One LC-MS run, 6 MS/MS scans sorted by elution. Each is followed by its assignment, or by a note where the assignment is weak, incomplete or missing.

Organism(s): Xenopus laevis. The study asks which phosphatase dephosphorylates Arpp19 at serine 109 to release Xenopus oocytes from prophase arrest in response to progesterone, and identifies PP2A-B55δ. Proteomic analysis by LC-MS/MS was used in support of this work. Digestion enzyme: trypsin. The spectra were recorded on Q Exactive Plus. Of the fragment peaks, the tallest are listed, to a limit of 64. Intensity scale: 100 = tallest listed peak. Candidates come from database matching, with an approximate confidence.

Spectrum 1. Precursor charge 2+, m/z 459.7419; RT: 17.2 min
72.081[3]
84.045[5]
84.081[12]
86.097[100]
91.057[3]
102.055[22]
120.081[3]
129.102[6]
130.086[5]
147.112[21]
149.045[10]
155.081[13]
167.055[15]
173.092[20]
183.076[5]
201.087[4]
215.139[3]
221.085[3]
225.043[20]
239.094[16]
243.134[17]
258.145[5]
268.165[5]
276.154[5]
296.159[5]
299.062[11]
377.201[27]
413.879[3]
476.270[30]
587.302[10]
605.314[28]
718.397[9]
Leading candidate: EALEVTEK
Est. probability: 98%
Competing matches: none in contention
Modified residues: none | Cleavages seen: 6 of 7
Annotation:
V immonium: 72.081
E-H2O immonium: 84.045
K-NH3 immonium: 84.081
L/I immonium: 86.097
a1: 102.055
y1-H2O: 129.102
y1-NH3: 130.086
y1: 147.112
a2: 173.092
b2-H2O: 183.076
b2: 201.087
internal LE-CO: 215.139
internal LE: 243.134
y2-H2O: 258.145
y2: 276.154
b3-H2O: 296.159
y3: 377.201
y4: 476.270
y5-H2O: 587.302
y5: 605.314
y6: 718.397

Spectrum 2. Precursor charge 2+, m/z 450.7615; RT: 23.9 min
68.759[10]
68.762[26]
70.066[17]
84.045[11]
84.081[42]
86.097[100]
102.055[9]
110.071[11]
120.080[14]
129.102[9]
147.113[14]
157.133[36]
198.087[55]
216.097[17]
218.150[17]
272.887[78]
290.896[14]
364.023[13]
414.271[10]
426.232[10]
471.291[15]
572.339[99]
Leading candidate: GSAITGPVAK
Est. probability: 95%
Competing matches: none in contention
Modified residues: none | Cleavages seen: 6 of 9
Annotation:
P immonium: 70.066
K-NH3 immonium: 84.081
L/I immonium: 86.097
y1-H2O: 129.102
y1: 147.113
b3-H2O: 198.087
b3: 216.097
y2: 218.150
y4: 414.271
y5: 471.291
y6: 572.339

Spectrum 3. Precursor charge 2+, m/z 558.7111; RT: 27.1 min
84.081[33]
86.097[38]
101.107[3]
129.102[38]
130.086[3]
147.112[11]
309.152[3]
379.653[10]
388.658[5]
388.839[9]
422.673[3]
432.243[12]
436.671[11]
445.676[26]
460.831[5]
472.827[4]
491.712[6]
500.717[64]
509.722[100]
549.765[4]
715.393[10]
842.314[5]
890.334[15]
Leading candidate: not identified

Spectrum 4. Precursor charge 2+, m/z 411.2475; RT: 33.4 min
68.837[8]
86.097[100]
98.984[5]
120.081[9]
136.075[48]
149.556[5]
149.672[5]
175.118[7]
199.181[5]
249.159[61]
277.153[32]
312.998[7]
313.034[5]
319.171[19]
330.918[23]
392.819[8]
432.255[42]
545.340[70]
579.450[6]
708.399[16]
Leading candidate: LYLLSGR
Est. probability: 85%
Competing matches: something unlisted (prob. 15%)
Modified residues: none | Cleavages seen: 5 of 6
Annotation:
L/I immonium: 86.097
Y immonium: 136.075
y1: 175.118
a2: 249.159
b2: 277.153
y3: 319.171
y4: 432.255
y5: 545.340
y6: 708.399

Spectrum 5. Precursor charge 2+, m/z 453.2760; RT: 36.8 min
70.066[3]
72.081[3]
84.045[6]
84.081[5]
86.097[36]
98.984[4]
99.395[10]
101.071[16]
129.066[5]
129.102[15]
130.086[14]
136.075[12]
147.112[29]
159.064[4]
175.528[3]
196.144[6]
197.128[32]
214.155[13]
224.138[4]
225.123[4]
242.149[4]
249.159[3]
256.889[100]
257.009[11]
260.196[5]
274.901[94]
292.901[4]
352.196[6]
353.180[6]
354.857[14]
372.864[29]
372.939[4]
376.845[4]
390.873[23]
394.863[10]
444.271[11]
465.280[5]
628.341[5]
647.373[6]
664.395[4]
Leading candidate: none found

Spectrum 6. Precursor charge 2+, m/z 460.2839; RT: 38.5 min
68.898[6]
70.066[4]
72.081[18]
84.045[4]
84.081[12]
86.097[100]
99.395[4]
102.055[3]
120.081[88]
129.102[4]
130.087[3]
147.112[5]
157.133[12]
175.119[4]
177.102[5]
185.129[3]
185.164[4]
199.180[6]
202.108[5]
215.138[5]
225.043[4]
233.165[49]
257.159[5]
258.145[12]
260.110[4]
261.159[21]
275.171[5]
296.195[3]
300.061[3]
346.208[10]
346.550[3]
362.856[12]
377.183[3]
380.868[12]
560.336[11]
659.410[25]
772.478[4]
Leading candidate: FLVTLAQK
Est. probability: 95%
Competing matches: none in contention
Modified residues: none | Cleavages seen: 5 of 7
Annotation:
V immonium: 72.081
Q-NH3 immonium: 84.045
K-NH3 immonium: 84.081
L/I immonium: 86.097
F immonium: 120.081
y1-H2O: 129.102
y1-NH3: 130.087
y1: 147.112
internal LA-CO: 157.133
internal LA: 185.129
internal TL: 215.138
a2: 233.165
y2-H2O: 257.159
y2-NH3: 258.145
b2: 261.159
y2: 275.171
y3: 346.208
y5: 560.336
y6: 659.410